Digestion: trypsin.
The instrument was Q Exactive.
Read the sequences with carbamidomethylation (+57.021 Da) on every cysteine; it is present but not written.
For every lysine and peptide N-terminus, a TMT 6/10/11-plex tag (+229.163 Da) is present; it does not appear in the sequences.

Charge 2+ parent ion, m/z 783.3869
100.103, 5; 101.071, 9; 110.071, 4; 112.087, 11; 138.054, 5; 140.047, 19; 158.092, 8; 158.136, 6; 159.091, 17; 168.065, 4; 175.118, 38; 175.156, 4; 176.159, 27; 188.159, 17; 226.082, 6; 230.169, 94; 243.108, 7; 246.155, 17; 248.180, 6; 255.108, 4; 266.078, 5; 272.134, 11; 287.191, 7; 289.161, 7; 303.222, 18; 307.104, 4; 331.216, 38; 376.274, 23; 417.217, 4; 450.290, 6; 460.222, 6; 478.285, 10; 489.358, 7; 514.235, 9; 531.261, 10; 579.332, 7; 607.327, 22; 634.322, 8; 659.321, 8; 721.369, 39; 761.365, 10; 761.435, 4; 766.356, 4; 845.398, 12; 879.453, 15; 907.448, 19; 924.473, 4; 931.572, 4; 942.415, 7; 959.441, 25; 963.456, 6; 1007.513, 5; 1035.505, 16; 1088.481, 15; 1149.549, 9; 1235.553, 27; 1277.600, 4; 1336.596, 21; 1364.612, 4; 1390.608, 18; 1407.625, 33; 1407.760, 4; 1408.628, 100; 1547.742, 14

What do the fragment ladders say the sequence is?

The precursor's neutral mass is 1564.759 Da, given m/z 783.3869 and charge 2+.

Series: y; read from: C-terminus; start: water plus a proton (19.018):
y1 175.118: +156.100 = R
y2 289.161: +114.043 = N
y3 417.217: +128.056 = Q
y4 531.261: +114.044 = N
y5 659.321: +128.060 = Q
y6 845.398: +186.077 = W
y7 959.441: +114.043 = N
y8 1088.481: +129.040 = E
y9 1235.553: +147.072 = F
How far from the last y ion to MH+? 330.21 = T with the terminal +229.16

We read the b series from the N-terminus, starting from a proton (1.007):
b1 331.216: +330.209 = T with the terminal +229.16
b2 478.285: +147.069 = F
b3 607.327: +129.042 = E
b4 721.369: +114.042 = N
b5 907.448: +186.079 = W
b6 1035.505: +128.057 = Q
b7 1149.549: +114.044 = N
b8 1277.600: +128.051 = Q
Subtracting water and the last b ion from MH+: 270.16 = a gap (could be N + R, in either order)

With a calculated mass of 1564.759 Da, TFENWQNQNR is the matched peptide.

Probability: 0.99
Assigned peaks: {"imm(Q)": 101.071, "imm(R-NH3)": 112.087, "y(1)-NH3": 158.092, "imm(W)": 159.091, "y(1)": 175.118, "tag ion": 230.169, "QN internal": 243.108, "y(2)-NH3": 272.134, "y(2)": 289.161, "a(1)": 303.222, "b(1)": 331.216, "y(3)": 417.217, "a(2)": 450.290, "b(2)": 478.285, "y(4)-NH3": 514.235, "y(4)": 531.261, "a(3)": 579.332, "b(3)": 607.327, "y(5)": 659.321, "b(4)": 721.369, "y(6)": 845.398, "a(5)": 879.453, "b(5)": 907.448, "y(7)-NH3": 942.415, "y(7)": 959.441, "a(6)": 1007.513, "b(6)": 1035.505, "y(8)": 1088.481, "b(7)": 1149.549, "y(9)": 1235.553, "b(8)": 1277.600}